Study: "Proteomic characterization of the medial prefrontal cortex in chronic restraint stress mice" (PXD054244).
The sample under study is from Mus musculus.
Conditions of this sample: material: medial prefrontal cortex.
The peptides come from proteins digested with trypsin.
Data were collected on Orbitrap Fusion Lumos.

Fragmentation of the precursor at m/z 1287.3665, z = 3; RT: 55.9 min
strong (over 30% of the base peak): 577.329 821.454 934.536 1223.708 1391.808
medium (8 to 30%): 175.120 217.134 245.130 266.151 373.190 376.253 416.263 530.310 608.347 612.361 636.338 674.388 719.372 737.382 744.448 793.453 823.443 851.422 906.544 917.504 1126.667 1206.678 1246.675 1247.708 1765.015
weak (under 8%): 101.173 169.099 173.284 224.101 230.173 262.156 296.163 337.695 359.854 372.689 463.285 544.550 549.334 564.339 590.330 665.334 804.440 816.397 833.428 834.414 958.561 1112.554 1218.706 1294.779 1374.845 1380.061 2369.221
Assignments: 175.120 y1, 416.263 y3, 530.310 y4, 744.448 y6, 958.561 y8, 1126.667 y10, 1223.708 y11, 612.361 y11^2, 1391.808 y13, 376.253 b1, 463.285 b2, 577.329 b3, 674.388 b4, 821.454 b5, 934.536 b6, 1246.675 b10, 1206.678 y11-NH3, 917.504 b6-NH3, 549.334 a3, 793.453 a5, 906.544 a6, 169.099 AP internal, 217.134 PF-CO internal, 245.130 PF internal, 266.151 APP internal, 296.163 PPT internal, 373.190 PFQ internal
Shortlist:
1. [TMTpro]-ASNPFLPSGAPPTGPSVTNPFQPAPPATLTLNQLR: 90%
Molecular formula: C169[13C]7H276N44[15N]2O51
Matched intensity: 72%
Source protein: Epsin-1 (Epn1, Q80VP1)
Taxon: Mus musculus
Order not fixed by the main ion series: P7-A10, P11-Q22, P23-A24, P26-A27, T28-L29, T30-L31, Q33-L34